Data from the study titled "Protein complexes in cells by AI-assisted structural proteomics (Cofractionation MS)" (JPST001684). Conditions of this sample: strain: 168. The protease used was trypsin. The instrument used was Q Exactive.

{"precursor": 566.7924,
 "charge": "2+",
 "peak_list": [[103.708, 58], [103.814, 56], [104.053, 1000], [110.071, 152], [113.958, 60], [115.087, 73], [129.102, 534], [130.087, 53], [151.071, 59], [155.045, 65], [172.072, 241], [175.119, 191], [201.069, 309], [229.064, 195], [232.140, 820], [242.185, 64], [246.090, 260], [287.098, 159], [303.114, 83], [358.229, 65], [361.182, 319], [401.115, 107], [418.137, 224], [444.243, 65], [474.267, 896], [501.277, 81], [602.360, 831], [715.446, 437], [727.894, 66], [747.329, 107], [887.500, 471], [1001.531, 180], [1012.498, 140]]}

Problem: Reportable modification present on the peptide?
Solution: Nope.

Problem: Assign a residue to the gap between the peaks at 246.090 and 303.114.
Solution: They sit 57.024 apart, and that matches glycine (G) (residue mass 57.021).

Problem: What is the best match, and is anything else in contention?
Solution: MNGDIKIEGR, almost certain

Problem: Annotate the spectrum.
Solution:
104.05 → imm M
172.07 → internal NG
175.12 → y1
229.06 → b2-NH3
232.14 → y2
242.19 → internal IK
246.09 → b2
287.10 → internal NGD
303.11 → b3
358.23 → y6++
361.18 → y3
401.12 → b4-NH3
418.14 → b4
444.24 → y8++
474.27 → y4
501.28 → y9++
602.36 → y5
715.45 → y6
887.50 → y8
1001.53 → y9